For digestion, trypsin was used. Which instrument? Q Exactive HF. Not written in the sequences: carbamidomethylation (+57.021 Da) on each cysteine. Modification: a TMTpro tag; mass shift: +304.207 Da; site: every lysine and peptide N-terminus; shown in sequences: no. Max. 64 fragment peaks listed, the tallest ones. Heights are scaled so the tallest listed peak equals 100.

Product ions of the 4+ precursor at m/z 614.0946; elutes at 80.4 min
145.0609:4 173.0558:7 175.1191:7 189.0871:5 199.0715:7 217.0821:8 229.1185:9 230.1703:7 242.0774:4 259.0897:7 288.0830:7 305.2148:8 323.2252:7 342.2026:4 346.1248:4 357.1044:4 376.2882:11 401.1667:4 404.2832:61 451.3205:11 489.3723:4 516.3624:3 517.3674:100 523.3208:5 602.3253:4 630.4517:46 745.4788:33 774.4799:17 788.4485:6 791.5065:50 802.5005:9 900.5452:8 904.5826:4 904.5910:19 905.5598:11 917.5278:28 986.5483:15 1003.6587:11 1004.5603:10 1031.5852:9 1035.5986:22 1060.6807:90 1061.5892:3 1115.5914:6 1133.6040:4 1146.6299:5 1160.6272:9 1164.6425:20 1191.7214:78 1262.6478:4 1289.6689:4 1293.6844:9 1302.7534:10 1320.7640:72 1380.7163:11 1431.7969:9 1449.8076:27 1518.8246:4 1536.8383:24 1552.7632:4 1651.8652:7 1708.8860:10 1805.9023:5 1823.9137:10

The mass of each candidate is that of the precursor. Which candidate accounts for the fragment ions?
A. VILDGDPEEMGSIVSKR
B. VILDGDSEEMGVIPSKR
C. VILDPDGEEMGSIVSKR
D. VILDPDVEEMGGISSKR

Answer: B

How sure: 99%
Ions assigned: [(175.1191, "y1"), (791.5065, "y4"), (904.5910, "y5"), (1003.6587, "y6"), (1060.6807, "y7"), (1191.7214, "y8"), (1320.7640, "y9"), (1449.8076, "y10"), (1536.8383, "y11"), (1651.8652, "y12"), (1708.8860, "y13"), (1823.9137, "y14"), (404.2832, "b1"), (517.3674, "b2"), (630.4517, "b3"), (745.4788, "b4"), (802.5005, "b5"), (917.5278, "b6"), (1004.5603, "b7"), (1133.6040, "b8"), (1262.6478, "b9"), (774.4799, "y4-NH3"), (1302.7534, "y9-H2O"), (1431.7969, "y10-H2O"), (1518.8246, "y11-H2O"), (1805.9023, "y14-H2O"), (986.5483, "b7-H2O"), (1115.5914, "b8-H2O"), (376.2882, "a1"), (489.3723, "a2"), (145.0609, "DG-CO internal"), (173.0558, "DG internal"), (189.0871, "SE-CO internal"), (199.0715, "SE-H2O internal"), (217.0821, "SE internal"), (229.1185, "LD internal"), (288.0830, "DGD internal"), (342.2026, "ILD internal"), (346.1248, "SEE internal"), (401.1667, "LDGD internal"), (305.2148, "cleaved tag")]